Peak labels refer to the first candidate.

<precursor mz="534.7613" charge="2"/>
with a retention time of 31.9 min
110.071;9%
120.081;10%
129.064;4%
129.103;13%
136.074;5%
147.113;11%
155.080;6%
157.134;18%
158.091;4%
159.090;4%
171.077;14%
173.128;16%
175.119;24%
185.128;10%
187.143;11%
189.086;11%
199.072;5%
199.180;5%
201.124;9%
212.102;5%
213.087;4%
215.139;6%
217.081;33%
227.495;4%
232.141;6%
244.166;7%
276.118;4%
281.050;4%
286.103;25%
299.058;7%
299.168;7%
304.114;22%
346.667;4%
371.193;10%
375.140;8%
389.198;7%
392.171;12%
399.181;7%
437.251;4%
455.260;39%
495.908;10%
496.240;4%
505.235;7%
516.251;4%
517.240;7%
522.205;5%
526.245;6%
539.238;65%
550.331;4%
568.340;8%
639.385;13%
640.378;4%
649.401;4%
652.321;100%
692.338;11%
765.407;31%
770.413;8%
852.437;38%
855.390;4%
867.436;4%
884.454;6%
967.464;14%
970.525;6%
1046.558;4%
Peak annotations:
* 120.081 = imm(F)
* 158.091 = y1-NH3
* 173.128 = int. SI-CO
* 175.119 = y1
* 189.086 = a2
* 199.072 = b2-H2O
* 201.124 = int. SI
* 217.081 = b2
* 232.141 = y2
* 276.118 = a3
* 286.103 = b3-H2O
* 304.114 = b3
* 375.140 = y3-NH3
* 392.171 = y3
* 526.245 = p-NH3^2
* 539.238 = y4
* 652.321 = y5
* 765.407 = y6
* 852.437 = y7
* 967.464 = y8
Best candidate: TN[Deamidated]SILFC[Carbamidomethyl]GR (confidence 99%)
Modified residues: deamidation on N2 and carbamidomethylation on C7
Calculated mass: 1067.5070 Da
Explained intensity: 57%
Cleavages seen: 8 of 8
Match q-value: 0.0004
Order taken from the database: none

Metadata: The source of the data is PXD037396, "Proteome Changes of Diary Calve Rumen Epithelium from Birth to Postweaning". Origin (species): Bos taurus. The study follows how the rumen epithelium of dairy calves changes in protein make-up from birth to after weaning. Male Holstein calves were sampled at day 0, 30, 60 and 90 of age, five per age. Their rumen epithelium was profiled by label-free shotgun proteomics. Recorded for this sample: strain: Holstein; material: rumen epithelium. Protease: trypsin. The fragmentation method was HCD, and the measurements were made on Q Exactive HF.